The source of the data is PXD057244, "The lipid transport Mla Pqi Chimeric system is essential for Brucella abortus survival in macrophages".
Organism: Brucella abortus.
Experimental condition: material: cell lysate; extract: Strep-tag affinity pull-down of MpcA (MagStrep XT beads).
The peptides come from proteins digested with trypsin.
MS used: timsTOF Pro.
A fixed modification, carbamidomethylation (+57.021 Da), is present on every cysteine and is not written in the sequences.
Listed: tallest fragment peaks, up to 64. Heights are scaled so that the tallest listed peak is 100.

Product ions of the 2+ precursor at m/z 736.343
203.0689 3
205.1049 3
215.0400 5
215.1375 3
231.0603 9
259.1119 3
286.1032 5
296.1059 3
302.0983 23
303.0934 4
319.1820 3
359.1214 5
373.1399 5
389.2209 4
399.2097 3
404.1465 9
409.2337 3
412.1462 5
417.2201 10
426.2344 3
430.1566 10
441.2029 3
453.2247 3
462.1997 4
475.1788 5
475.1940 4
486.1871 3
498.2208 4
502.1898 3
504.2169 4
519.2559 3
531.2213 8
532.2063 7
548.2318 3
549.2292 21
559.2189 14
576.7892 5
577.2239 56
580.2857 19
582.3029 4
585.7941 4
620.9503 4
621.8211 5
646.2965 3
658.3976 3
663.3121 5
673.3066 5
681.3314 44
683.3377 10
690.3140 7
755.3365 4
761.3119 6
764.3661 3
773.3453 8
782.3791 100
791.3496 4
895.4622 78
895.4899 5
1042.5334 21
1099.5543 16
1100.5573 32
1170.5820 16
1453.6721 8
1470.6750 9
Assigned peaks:
y3 +QNR 417.22
y4 +Y 580.29
y5 +T 681.33
y6 +T 782.38
y7 +L 895.46
y8 +F 1042.53
y9 +G 1099.55
y10 +A 1170.58
y10++ 585.79
b2 +DD 231.06
b3 +A 302.10
b4 +A 373.14
b5 +G 430.16
b6 +F 577.22
b7 +L 690.31
b8 +T 791.35
y3-H2O 399.21
y5-H2O 663.31
y6-H2O 764.37
y10-H2O++ 576.79
b5-H2O 412.15
b6-H2O 559.22
b8-H2O 773.35
a2 203.07
a6 549.23
int LT 215.14
int AGFL 389.22
Best candidate: DDAAGFLTTYQNR
Certainty: 99%
Alternative assignments: nothing close
Modifications: none
Calculated monoisotopic mass: 1470.6739 Da
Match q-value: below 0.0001
Protein: Pyruvate, phosphate dikinase (ppdK, Q57EM2)
Organism: Brucella abortus
Precursor neutral mass: 1470.671 Da